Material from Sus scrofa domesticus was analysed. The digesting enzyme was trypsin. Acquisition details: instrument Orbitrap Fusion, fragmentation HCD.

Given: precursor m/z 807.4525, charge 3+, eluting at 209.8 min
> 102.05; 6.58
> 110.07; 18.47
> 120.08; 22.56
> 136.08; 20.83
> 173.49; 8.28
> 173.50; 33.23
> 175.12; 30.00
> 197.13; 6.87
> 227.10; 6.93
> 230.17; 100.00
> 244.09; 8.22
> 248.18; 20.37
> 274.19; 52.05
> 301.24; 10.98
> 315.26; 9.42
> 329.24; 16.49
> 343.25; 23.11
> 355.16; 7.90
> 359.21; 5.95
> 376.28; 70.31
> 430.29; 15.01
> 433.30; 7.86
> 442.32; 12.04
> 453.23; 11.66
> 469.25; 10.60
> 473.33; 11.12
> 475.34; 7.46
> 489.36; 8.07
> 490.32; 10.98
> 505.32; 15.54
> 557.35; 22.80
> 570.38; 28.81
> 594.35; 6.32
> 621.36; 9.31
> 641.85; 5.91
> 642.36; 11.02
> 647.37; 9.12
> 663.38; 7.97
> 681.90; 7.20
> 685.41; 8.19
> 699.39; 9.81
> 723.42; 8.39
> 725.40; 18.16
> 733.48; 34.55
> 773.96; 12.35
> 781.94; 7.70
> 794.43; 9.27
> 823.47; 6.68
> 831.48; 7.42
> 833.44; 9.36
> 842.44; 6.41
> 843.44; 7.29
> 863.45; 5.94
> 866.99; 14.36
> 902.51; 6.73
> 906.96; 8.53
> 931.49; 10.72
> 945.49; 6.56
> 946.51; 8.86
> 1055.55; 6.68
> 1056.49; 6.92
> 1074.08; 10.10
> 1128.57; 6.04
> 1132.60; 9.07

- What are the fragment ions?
  y1 (175.12), y2 (274.19), b1 (359.21), b8²⁺ (725.40), b9²⁺ (781.94), b10²⁺ (831.48), b11²⁺ (866.99), b12²⁺ (902.51), b15²⁺ (1074.08), imm(E) (102.05), imm(F) (120.08), whole tag (230.17)

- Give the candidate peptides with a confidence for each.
  [TMT6plex]-ESQFLK[TMT6plex]EELVAAVEDVR
Confidence: 99%